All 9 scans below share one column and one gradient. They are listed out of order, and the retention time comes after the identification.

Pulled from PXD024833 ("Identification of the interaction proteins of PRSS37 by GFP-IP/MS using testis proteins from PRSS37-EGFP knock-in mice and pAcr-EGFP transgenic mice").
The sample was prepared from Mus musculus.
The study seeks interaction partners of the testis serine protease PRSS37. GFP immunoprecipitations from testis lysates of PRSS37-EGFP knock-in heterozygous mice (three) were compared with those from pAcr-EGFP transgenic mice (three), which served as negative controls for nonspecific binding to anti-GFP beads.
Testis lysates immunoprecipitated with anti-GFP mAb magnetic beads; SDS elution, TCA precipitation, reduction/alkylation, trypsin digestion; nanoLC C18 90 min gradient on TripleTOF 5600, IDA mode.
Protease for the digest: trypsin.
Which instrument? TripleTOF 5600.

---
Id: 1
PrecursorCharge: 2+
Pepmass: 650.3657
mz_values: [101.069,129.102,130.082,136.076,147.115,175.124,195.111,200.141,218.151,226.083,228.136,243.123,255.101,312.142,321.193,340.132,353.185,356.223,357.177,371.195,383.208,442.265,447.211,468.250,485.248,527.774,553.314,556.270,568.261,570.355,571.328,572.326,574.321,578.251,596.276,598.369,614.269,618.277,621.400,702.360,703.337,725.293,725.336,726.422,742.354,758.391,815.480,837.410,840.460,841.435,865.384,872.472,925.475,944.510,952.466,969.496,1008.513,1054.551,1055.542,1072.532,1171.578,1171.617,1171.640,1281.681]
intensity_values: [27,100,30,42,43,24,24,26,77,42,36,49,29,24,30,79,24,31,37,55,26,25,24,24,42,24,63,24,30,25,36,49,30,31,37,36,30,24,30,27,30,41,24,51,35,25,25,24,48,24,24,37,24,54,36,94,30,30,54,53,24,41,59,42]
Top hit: KVQELQNEIAK (0.99)
Ion assignments:
| m/z | ion |
|---|---|
| 129.102 | y1-H2O+ |
| 969.496 | b8+ |
| 218.151 | y2+ |
| 1171.640 | y10+ |
| 371.195 | int(QEL) |
| 944.510 | y8+ |
| 1055.542 | y9-NH3+ |
| 726.422 | b6+ |
| 840.460 | b7+ |
| 147.115 | y1+ |
| 485.248 | b8++ |
| 357.177 | int(VQE) |
| 952.466 | b8-NH3+ |
| 356.223 | b3+ |
| 574.321 | y5+ |
| 1054.551 | y9-H2O+ |
| 200.141 | y2-H2O+ |
| 442.265 | y4-H2O+ |
| 468.250 | b4-NH3+ |
| 353.185 | int(QEL-H2O) |
| 527.774 | y9-H2O++ |
RT (min): 21.5

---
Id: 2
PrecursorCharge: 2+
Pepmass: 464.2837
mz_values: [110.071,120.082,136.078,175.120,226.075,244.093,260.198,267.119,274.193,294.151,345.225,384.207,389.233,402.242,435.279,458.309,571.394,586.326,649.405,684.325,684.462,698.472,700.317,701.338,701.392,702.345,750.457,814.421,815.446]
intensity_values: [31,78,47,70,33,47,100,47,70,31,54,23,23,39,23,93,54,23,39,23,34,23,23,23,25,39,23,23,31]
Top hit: ENLLLVAR (0.98)
Ion assignments:
| m/z | ion |
|---|---|
| 458.309 | y4+ |
| 175.120 | y1+ |
| 345.225 | y3+ |
| 571.394 | y5+ |
| 244.093 | b2+ |
RT (min): 41.6

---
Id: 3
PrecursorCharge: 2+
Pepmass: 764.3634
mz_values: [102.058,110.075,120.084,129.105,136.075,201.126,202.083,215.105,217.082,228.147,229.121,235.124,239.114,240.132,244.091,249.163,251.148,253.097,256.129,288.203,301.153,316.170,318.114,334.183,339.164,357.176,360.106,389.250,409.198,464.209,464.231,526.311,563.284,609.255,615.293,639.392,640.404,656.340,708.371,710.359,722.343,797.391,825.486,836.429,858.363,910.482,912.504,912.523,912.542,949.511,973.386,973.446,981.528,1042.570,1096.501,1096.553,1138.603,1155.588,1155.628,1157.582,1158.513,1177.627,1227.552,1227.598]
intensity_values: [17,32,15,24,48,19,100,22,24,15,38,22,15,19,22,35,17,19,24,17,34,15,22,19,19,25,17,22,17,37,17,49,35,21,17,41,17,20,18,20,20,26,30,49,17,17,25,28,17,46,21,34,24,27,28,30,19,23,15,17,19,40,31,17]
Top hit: SNVMDALSFVMGEK (0.99)
Ion assignments:
| m/z | ion |
|---|---|
| 202.083 | b2+ |
| 464.209 | y4+ |
| 563.284 | y5+ |
| 301.153 | b3+ |
| 1227.552 | y11+ |
| 1096.553 | y10+ |
| 797.391 | y7+ |
| 981.528 | y9+ |
| 318.114 | int(MDA) |
| 710.359 | y6+ |
| 910.482 | y8+ |
| 120.084 | immonium F |
RT (min): 68.0

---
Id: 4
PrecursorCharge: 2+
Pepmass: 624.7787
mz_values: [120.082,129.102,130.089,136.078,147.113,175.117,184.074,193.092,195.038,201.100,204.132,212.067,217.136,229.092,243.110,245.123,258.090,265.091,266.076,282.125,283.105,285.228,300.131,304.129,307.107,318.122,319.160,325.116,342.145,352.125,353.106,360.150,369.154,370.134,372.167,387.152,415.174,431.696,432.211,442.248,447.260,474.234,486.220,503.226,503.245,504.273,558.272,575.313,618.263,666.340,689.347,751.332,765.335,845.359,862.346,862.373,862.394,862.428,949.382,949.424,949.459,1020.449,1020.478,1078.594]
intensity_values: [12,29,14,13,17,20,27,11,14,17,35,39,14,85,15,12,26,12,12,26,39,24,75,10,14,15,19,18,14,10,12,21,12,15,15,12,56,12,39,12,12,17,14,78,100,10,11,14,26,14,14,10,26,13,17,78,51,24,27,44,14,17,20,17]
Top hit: NNASPFDAPC[Carbamidomethyl]R (0.99)
Ion assignments:
| m/z | ion |
|---|---|
| 503.245 | y4+ |
| 229.092 | b2+ |
| 300.131 | b3+ |
| 415.174 | y3-NH3+ |
| 862.394 | y7+ |
| 949.424 | y8+ |
| 212.067 | b2-NH3+ |
| 283.105 | b3-NH3+ |
| 258.090 | int(PC[Carbamidomethyl]) |
| 282.125 | b3-H2O+ |
| 618.263 | y5+ |
| 765.335 | y6+ |
| 175.117 | y1+ |
| 201.100 | a2+ |
| 1020.449 | y9+ |
| 318.122 | y2-NH3+ |
| 370.134 | b4-NH3+ |
| 486.220 | y4-NH3+ |
| 845.359 | y7-NH3+ |
| 120.082 | immonium F |
| 369.154 | b4-H2O+ |
| 431.696 | y7++ |
RT (min): 24.6

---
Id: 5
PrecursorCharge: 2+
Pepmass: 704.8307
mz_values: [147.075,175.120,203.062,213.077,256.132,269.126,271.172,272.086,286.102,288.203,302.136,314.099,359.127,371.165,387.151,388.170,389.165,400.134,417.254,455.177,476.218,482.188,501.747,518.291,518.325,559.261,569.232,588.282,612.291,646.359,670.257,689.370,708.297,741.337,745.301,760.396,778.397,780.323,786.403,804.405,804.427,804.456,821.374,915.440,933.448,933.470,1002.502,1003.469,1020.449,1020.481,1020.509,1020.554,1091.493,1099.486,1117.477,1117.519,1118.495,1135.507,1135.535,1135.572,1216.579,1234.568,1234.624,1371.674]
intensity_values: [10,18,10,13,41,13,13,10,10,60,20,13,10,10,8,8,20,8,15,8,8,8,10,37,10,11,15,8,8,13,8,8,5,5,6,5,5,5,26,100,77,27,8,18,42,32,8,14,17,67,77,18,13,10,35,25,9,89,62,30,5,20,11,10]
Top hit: SSVDSETGQTEIR (0.99)
Ion assignments:
| m/z | ion |
|---|---|
| 804.427 | y7+ |
| 1020.509 | y9+ |
| 1135.535 | y10+ |
| 288.203 | y2+ |
| 256.132 | b3-H2O+ |
| 518.291 | y4+ |
| 933.470 | y8+ |
| 786.403 | y7-H2O+ |
| 1117.519 | y10-H2O+ |
| 389.165 | b4+ |
| 302.136 | int(SVD) |
| 1234.568 | y11+ |
| 915.440 | y8-H2O+ |
| 175.120 | y1+ |
| 417.254 | y3+ |
| 1003.469 | y9-NH3+ |
| 646.359 | y5+ |
| 271.172 | y2-NH3+ |
| 559.261 | y10-H2O++ |
| 147.075 | a2+ |
| 371.165 | b4-H2O+ |
| 501.747 | y9-H2O++ |
| 1118.495 | y10-NH3+ |
| 1002.502 | y9-H2O+ |
| 745.301 | b8-H2O+ |
| 1216.579 | y11-H2O+ |
RT (min): 18.9

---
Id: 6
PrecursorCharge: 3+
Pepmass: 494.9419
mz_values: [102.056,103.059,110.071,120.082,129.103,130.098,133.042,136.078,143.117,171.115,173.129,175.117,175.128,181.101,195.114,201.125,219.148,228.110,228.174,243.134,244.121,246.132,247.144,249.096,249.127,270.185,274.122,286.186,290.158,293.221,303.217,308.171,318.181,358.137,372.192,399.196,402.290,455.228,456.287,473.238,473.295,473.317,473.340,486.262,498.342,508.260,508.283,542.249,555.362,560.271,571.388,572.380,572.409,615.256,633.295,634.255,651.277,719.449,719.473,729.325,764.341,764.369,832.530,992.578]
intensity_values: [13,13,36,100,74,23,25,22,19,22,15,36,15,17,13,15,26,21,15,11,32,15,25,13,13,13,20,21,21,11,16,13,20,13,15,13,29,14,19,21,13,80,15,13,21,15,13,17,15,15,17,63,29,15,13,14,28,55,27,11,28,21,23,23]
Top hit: KSSSTC[Carbamidomethyl]LFVAVKR (0.99)
Ion assignments:
| m/z | ion |
|---|---|
| 120.082 | immonium F |
| 473.317 | y4+ |
| 572.380 | y5+ |
| 719.449 | y6+ |
| 175.117 | y1+ |
| 402.290 | y3+ |
| 651.277 | b6+ |
| 133.042 | immonium C(cam) |
| 992.578 | y8+ |
| 832.530 | y7+ |
| 473.238 | b5-H2O+ |
| 764.369 | b7+ |
| 286.186 | y2-NH3+ |
| 318.181 | int(FVA) |
| 456.287 | y4-NH3+ |
| 303.217 | y2+ |
| 372.192 | b4-H2O+ |
| 555.362 | y5-NH3+ |
| 634.255 | b6-NH3+ |
RT (min): 27.4

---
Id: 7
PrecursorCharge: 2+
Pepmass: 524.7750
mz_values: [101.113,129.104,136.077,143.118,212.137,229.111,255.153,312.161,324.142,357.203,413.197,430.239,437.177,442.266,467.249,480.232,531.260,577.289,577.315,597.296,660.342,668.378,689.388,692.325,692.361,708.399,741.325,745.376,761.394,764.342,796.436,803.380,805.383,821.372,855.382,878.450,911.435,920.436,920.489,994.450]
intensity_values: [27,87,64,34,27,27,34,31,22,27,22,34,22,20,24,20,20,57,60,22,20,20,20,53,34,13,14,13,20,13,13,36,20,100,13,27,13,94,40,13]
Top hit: KVEDFTGPR (0.99)
Ion assignments:
| m/z | ion |
|---|---|
| 821.372 | y7+ |
| 920.436 | y8+ |
| 577.315 | y5+ |
| 692.325 | y6+ |
| 803.380 | y7-H2O+ |
| 430.239 | y4+ |
| 312.161 | y3-NH3+ |
| 357.203 | b3+ |
RT (min): 17.8

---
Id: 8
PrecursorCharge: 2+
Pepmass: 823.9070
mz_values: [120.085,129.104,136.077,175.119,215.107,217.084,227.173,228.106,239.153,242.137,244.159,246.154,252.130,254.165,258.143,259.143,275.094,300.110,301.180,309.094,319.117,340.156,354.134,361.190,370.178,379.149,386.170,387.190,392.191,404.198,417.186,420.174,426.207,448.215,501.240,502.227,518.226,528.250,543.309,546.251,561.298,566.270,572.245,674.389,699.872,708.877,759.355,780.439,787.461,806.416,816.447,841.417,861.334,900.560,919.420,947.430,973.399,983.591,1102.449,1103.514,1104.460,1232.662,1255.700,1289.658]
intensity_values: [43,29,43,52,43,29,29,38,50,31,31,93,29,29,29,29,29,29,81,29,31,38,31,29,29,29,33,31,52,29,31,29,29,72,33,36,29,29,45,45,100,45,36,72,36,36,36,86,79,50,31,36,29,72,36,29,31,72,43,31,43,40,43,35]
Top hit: DDPSGQM[Oxidation]LLLLSDAR (0.99)
Ion assignments:
| m/z | ion |
|---|---|
| 561.298 | y5+ |
| 246.154 | y2+ |
| 787.461 | y7+ |
| 448.215 | y4+ |
| 674.389 | y6+ |
| 900.560 | y8+ |
| 983.591 | y9-CH4SO+ |
| 175.119 | y1+ |
| 1255.700 | y12-CH4SO+ |
| 1232.662 | y11+ |
| 699.872 | y13-H2O++ |
| 708.877 | y13++ |
| 387.190 | int(LSDA) |
| 361.190 | y3+ |
RT (min): 53.9

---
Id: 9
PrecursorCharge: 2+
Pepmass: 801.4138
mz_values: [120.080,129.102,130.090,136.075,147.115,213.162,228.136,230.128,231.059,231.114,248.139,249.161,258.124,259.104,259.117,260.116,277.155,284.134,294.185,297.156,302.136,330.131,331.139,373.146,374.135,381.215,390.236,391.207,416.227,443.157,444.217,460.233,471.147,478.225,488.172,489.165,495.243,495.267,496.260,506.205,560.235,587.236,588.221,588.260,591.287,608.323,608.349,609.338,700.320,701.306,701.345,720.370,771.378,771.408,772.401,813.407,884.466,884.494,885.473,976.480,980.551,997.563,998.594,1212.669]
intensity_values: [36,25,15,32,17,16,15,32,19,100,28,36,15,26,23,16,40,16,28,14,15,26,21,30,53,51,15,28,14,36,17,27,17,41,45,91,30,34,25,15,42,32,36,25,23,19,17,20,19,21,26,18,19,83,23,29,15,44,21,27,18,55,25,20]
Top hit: QFDDVLIYLNSFK (0.99)
Ion assignments:
| m/z | ion |
|---|---|
| 489.165 | b4-NH3+ |
| 771.408 | y6+ |
| 997.563 | y8+ |
| 374.135 | b3-NH3+ |
| 381.215 | y3+ |
| 488.172 | b4-H2O+ |
| 884.494 | y7+ |
| 478.225 | y4-NH3+ |
| 277.155 | y2-NH3+ |
| 588.221 | b5-NH3+ |
| 120.080 | immonium F |
| 495.267 | y4+ |
| 587.236 | b5-H2O+ |
| 136.075 | immonium Y |
| 373.146 | b3-H2O+ |
| 813.407 | b7-H2O+ |
| 294.185 | y2+ |
| 248.139 | a2+ |
| 976.480 | b8-H2O+ |
| 259.104 | b2-NH3+ |
| 330.131 | int(DDV) |
| 129.102 | y1-H2O+ |
| 701.306 | b6-NH3+ |
| 700.320 | b6-H2O+ |
| 980.551 | y8-NH3+ |
| 147.115 | y1+ |
| 608.349 | y5+ |
| 213.162 | int(VL) |
| 258.124 | b2-H2O+ |
| 228.136 | int(LN) |
RT (min): 68.6